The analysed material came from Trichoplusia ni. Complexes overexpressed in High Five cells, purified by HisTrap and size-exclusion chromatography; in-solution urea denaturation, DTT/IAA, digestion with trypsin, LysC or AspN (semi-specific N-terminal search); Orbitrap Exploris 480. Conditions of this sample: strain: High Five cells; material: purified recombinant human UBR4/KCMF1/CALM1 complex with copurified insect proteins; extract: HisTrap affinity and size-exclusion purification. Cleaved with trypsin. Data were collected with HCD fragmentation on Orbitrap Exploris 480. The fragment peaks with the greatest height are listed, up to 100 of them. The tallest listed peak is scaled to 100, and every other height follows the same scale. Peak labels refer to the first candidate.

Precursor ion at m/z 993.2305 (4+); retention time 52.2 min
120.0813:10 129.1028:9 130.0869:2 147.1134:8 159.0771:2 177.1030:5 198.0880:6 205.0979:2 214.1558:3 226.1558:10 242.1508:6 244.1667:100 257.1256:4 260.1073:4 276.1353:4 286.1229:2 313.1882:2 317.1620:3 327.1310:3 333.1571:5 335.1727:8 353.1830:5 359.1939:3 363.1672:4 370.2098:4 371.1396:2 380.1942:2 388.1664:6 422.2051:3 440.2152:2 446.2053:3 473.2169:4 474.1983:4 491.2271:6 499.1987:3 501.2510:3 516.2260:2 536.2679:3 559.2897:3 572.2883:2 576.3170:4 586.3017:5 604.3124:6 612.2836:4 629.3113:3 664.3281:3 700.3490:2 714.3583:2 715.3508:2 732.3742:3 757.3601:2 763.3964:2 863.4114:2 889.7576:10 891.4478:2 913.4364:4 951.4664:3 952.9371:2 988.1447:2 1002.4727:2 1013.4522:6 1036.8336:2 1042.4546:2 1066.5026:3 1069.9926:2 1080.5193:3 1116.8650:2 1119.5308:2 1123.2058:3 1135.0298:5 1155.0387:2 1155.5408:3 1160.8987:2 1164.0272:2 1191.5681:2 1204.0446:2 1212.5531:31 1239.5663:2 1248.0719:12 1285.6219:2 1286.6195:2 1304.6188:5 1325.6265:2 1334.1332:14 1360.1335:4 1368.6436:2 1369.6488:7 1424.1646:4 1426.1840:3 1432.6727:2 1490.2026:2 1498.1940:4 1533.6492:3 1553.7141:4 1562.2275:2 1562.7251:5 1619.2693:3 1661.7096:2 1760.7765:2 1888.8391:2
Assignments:
mz,ion
147.11,y1+
244.17,y2+
359.19,y3+
952.94,y17++
1002.47,y18++
1066.50,y19++
1135.03,y20++
1191.57,y21++
1334.13,y24++
889.76,y24+++
1369.65,y25++
913.44,y25+++
1426.18,y26++
159.08,b2+
363.17,b4+
491.23,b5+
604.31,b6+
732.37,b7+
863.41,b8+
1119.53,b10+
129.10,y1-H2O+
130.09,y1-NH3+
226.16,y2-H2O+
1325.63,y24-NH3++
198.09,b3-H2O+
473.22,b5-H2O+
474.20,b5-NH3+
586.30,b6-H2O+
714.36,b7-H2O+
715.35,b7-NH3+
1286.62,b12-NH3+
335.17,a4+
576.32,a6+
177.10,int(GF-CO)
205.10,int(GF)
214.16,int(QI-CO)
242.15,int(QI)
257.13,int(QQ)
260.11,int(QM)
276.14,int(FQ)
286.12,int(PGM)
313.19,int(QLA)
333.16,int(GFQ)
370.21,int(QIQ)
388.17,int(QMQ)
501.25,int(QIQM)
516.23,int(QMQQ)
536.27,int(PGMIH)
664.33,int(PGMIHQ)
120.08,immonium F
Top hit: GTGFQIQMQQLAPGMIHQVQGAC(+57.02)SEC(+57.02)RGQGEIIDPK [confident]
Modified residues: carbamidomethylation on C23 and carbamidomethylation on C26
Formula: C166H269N51O54S4
Calculated monoisotopic mass: 3968.8754 Da
Precursor mass error: +4.4 ppm
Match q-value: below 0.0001
From protein: DnaJ homolog subfamily A member 1 (LOC113500490, A0A7E5W8U8)
Taxon: Trichoplusia ni
Precursor neutral mass: 3968.893 Da